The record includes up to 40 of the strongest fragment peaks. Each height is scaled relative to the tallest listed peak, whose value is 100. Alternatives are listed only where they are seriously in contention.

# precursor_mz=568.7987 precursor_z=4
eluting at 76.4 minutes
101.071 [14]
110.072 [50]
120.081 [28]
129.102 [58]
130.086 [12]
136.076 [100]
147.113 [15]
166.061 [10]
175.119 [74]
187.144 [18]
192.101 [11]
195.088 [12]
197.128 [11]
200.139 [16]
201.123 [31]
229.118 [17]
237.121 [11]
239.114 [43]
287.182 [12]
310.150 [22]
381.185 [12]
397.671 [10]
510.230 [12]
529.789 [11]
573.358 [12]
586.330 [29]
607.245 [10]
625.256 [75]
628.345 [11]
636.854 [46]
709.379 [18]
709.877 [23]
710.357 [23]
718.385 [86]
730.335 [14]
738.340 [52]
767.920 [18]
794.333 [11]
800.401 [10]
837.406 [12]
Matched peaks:
175.119  y1
573.358  y4
287.182  y4²⁺
529.789  y8²⁺
586.330  y9²⁺
636.854  y10²⁺
718.385  y11²⁺
767.920  y12²⁺
239.114  b2
310.150  b3
381.185  b4
510.230  b5
625.256  b6
738.340  b7
837.406  b8
800.401  y6-NH3
628.345  y10-NH3²⁺
709.379  y11-H2O²⁺
709.877  y11-NH3²⁺
607.245  b6-H2O
201.123  int(DI-CO)
229.118  int(DI)
101.071  Q immonium
110.072  H immonium
136.076  Y immonium
Putative peptide: THAAEDIVYTLQLEDRNKR
Confidence: firm, 99%
Formula: C97H158N30O33 | Mass error: +2.2 ppm | Bonds covered: 12 of 18

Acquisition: Source species: Homo sapiens. Experimental condition: material: fibroblast cells; treatment: interleukin 1-beta; extract: nuclear protein fraction; method: data-dependent LC-MS/MS, Q Exactive, label-free. The peptides result from digestion with trypsin. Peptides were fragmented with HCD.